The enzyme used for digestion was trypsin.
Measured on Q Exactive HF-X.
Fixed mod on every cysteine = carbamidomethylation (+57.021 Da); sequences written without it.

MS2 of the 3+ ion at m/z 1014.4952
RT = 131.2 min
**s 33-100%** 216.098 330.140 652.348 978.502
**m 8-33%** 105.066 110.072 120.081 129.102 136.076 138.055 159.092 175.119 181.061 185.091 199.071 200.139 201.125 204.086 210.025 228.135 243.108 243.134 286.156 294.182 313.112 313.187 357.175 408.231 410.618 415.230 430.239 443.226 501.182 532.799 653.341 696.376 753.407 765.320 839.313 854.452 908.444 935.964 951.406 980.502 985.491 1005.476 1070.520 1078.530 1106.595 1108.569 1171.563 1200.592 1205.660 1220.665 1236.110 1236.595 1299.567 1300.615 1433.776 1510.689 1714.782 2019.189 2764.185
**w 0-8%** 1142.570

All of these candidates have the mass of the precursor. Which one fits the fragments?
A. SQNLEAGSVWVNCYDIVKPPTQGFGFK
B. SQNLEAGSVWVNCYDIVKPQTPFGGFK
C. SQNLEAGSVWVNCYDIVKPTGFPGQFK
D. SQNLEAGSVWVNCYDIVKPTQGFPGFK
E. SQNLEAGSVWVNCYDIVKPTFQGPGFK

Selected: B, SQNLEAGSVWVNCYDIVKPQTPFGGFK. Matched b and y ions: 12 for A, 15 for B, 12 for C, 13 for D and 12 for E.

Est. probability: 0.99
Annotation:
y(2)	294.182
y(4)	408.231
y(6)	652.348
y(7)	753.407
y(9)	978.502
y(10)	1106.595
y(11)	1205.660
y(13)	1433.776
y(16)^2	935.964
y(17)^2	985.491
y(18)^2	1078.530
b(2)	216.098
b(3)	330.140
b(4)	443.226
b(11)	1171.563
y(1)-H2O	129.102
b(2)-NH3	199.071
b(3)-NH3	313.112
a(4)	415.230
int. NL-CO	200.139
int. NL	228.135
int. QN	243.108
int. LE	243.134
int. VW	286.156
int. NLE	357.175
imm. F	120.081
imm. Y	136.076
imm. W	159.092